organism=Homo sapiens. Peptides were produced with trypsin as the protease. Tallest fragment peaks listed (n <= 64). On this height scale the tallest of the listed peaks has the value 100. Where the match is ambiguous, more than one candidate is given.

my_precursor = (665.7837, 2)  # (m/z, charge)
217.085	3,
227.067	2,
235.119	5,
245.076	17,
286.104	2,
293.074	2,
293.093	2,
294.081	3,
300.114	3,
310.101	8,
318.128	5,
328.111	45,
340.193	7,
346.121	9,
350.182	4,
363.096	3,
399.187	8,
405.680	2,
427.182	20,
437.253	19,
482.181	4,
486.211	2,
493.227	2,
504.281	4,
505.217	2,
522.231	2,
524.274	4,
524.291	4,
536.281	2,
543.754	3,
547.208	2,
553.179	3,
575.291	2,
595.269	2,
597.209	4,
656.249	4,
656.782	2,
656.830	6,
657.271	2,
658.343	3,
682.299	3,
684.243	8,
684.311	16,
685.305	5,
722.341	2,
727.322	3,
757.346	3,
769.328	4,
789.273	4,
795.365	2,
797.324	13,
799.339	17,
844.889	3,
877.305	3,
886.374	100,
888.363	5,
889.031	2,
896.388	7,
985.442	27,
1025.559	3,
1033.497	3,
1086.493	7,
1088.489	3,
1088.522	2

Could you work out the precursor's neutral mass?
Applying (m/z − 1.00728) × 2 yields 1329.553 Da.

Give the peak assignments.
{"y3 +HIA": 340.193, "y4 +P": 437.253, "y5 +S": 524.291, "y6 +C[+57.0215]": 684.311, "y7 +D": 799.339, "y8 +S": 886.374, "y9 +V": 985.442, "y9^2": 493.227, "y10 +T": 1086.493, "y10^2": 543.754, "b2 +DE": 245.076, "b3 +T": 346.121, "b2-18": 227.067, "b3-18": 328.111, "b4-18": 427.182, "b7-18": 789.273, "a2": 217.085, "a3": 318.128, "parent-18^2": 656.782, "parent-17^2": 657.271, "int PH": 235.119, "int SDC[+57.0215]": 363.096, "int C[+57.0215]SPH": 482.181}

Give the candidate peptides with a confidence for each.
DETVSDC[+57.0215]SPHIA
ID confidence: 99%